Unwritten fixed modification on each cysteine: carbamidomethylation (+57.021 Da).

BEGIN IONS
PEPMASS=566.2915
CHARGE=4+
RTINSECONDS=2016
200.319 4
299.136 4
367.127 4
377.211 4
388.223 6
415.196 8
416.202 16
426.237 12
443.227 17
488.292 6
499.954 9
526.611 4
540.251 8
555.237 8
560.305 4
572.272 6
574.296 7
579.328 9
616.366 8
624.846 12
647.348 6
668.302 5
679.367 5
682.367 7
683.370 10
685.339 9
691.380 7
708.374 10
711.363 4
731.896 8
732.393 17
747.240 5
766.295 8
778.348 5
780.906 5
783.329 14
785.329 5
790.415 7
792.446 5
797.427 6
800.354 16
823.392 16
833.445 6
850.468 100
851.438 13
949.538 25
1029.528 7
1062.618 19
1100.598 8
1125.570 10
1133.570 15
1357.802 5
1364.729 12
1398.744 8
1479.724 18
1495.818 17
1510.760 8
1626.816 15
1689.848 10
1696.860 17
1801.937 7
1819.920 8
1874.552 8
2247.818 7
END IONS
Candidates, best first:
1) NNLTNQDVDWLVPHQANKR, probability 0.99
Modifications: none; Elemental formula: C97H152N32O31; Share of listed intensity explained: 43%; Bond coverage: 10 of 18; Neutral mass: 2261.137 Da
Assigned peaks: y6++ (377.211) | internal DWL (415.196) | b4 (443.227) | y4 (488.292) | y13+++ (526.611) | b5-NH3 (540.251) | y10++ (624.846) | b6-NH3 (668.302) | y11++ (682.367) | b6 (685.339) | y12++ (731.896) | y13-NH3++ (780.906) | b7-NH3 (783.329) | b7 (800.354) | y7-NH3 (833.445) | y7 (850.468) | y8 (949.538) | y9 (1062.618) | y15-H2O (1801.937) | y15 (1819.920)

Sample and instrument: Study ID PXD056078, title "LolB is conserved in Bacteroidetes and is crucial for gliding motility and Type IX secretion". This sample is of Flavobacterium johnsoniae origin. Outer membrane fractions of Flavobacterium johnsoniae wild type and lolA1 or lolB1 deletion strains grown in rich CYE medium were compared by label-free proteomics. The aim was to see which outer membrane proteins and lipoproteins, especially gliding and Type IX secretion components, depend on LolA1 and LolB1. Protease for the digest: trypsin. Mass spectrometer used: timsTOF Pro.